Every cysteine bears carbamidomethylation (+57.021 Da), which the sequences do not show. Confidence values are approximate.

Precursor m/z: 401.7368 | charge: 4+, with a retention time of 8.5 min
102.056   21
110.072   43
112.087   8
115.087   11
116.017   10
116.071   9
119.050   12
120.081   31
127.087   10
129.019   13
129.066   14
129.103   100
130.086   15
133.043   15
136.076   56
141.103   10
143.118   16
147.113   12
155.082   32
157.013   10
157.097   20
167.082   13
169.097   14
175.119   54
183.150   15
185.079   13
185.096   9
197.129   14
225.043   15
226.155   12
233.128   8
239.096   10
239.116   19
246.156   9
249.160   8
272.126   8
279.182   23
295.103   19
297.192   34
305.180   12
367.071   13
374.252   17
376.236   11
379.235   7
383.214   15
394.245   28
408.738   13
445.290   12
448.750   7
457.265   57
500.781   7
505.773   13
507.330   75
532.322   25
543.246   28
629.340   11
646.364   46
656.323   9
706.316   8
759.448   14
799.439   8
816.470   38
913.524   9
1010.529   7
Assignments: 175.119: y1; 374.252: y3; 445.290: y4; 532.322: y5; 646.364: y6; 759.448: y7; 816.470: y8; 408.738: y8 2+; 913.524: y9; 457.265: y9 2+; 305.180: y9 3+; 500.781: y10 2+; 226.155: b2; 297.192: b3; 394.245: b4; 507.330: b5; 629.340: y6-NH3; 799.439: y8-NH3; 448.750: y9-NH3 2+; 279.182: b3-H2O; 376.236: b4-H2O; 127.087: internal PG-CO; 141.103: internal PA-CO; 155.082: internal PG; 169.097: internal PA; 379.235: internal PAPL; 112.087: immonium R-NH3
Peptide: KPAPLPSPGLNSAAKR (confidence 99%)
Formula: C71H122N22O20 | Error: -1.5 ppm | Bonds covered: 13 of 15 | Protein's organism: Homo sapiens

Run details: Species of origin: Homo sapiens. Conditions of this sample: material: peripheral blood mononuclear cells; treatment: untreated control; extract: nuclear proteins; method: Q Exactive LC-MS/MS. The protein sample was treated with trypsin for digestion. Ions fragmented via HCD.